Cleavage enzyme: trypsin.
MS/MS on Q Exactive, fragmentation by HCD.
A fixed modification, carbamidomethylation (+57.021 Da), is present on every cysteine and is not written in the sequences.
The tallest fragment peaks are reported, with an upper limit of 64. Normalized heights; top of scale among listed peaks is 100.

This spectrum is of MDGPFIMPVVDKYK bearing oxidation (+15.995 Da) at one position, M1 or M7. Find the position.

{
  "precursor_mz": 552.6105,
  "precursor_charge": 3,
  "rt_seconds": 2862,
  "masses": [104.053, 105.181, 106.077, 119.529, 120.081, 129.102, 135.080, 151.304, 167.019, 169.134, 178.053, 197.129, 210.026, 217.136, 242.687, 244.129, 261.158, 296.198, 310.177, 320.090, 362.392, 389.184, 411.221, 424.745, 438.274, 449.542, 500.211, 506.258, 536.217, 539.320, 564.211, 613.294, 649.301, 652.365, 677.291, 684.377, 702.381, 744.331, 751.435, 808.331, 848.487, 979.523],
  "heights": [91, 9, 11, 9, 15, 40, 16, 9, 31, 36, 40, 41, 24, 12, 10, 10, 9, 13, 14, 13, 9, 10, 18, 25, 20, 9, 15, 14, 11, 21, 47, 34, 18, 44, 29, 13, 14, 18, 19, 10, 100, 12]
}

Localization to M1 is in line with b3+ at 320.090, b5+ at 564.211 and b6+ at 677.291; localization to M7 is not. M[Oxidation]DGPFIMPVVDKYK, modified at M1.

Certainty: 0.99
What each peak is:
  310.177 y2+
  438.274 y3+
  652.365 y5+
  751.435 y6+
  848.487 y7+
  424.745 y7++
  979.523 y8+
  320.090 b3+
  564.211 b5+
  677.291 b6+
  808.331 b7+
  129.102 y1-H2O+
  500.211 b5-CH4SO+
  613.294 b6-CH4SO+
  536.217 a5+
  649.301 a6+
  169.134 int. PV-CO
  197.129 int. PV
  244.129 int. DK
  261.158 int. FI
  296.198 int. PVV
  411.221 int. PVVD
  506.258 int. VDKY
  539.320 int. PVVDK
  702.381 int. PVVDKY
  104.053 imm M
  120.081 imm F